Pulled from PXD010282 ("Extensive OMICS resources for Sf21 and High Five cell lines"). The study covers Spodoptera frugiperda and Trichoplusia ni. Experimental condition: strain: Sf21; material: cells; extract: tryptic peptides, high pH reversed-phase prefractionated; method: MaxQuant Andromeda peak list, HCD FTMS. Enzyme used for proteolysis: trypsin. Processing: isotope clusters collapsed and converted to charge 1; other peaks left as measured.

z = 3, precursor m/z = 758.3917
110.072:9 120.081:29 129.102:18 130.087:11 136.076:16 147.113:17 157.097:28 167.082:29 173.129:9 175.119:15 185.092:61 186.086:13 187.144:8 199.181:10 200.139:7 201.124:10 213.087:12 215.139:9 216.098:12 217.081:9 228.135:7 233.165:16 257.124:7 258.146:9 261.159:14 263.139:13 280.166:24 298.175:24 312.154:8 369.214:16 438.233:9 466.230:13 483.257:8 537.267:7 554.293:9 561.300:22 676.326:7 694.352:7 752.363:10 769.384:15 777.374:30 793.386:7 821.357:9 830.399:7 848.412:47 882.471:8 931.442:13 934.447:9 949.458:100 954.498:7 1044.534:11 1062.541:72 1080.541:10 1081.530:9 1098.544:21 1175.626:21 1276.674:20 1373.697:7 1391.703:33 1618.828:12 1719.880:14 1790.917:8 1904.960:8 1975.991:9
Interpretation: PSIANATNIDTLLTATDREEK, 99%
Theoretical neutral mass: 2272.1547 Da; Mass error: -0.6 ppm; Share of listed intensity explained: 81%; Backbone bonds with an ion: 17 of 20; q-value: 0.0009; Neutral mass: 2272.153 Da; Residues whose order the peaks leave open: P1-S2, R18-E20
Assignments: 949.458 is y8+; 1062.541 is y9+; 185.092 is b2+; 848.412 is y7+; 1391.703 is y12+; 777.374 is y6+; 167.082 is b2-H2O+; 157.097 is a2+; 298.175 is b3+; 280.166 is b3-H2O+; 561.300 is y4+; 1175.626 is y10+; 1098.544 is b11+; 1276.674 is y11+; 129.102 is y1-H2O+; 147.113 is y1+; 369.214 is b4+; 769.384 is b8+; 1719.880 is y15+; 931.442 is y8-H2O+; 466.230 is b5-NH3+; 186.086 is int. AN; 216.098 is int. TN; 1618.828 is y14+; 1044.534 is y9-H2O+; 130.087 is y1-NH3+; 1080.541 is b11-H2O+; 201.124 is int. SI; 752.363 is b8-NH3+; 258.146 is y2-H2O+; 1975.991 is y18+; 173.129 is int. SI-CO; 554.293 is b6+; 217.081 is int. DT; 215.139 is int. TL; 1790.917 is y16+; 187.144 is int. TL-CO; 483.257 is b5+; 1904.960 is y17+; 882.471 is b9+; 676.326 is y5+; 257.124 is int. ANA; 1373.697 is y12-H2O+; 200.139 is int. NI-CO; 537.267 is b6-NH3+; 830.399 is y7-H2O+; 228.135 is int. NI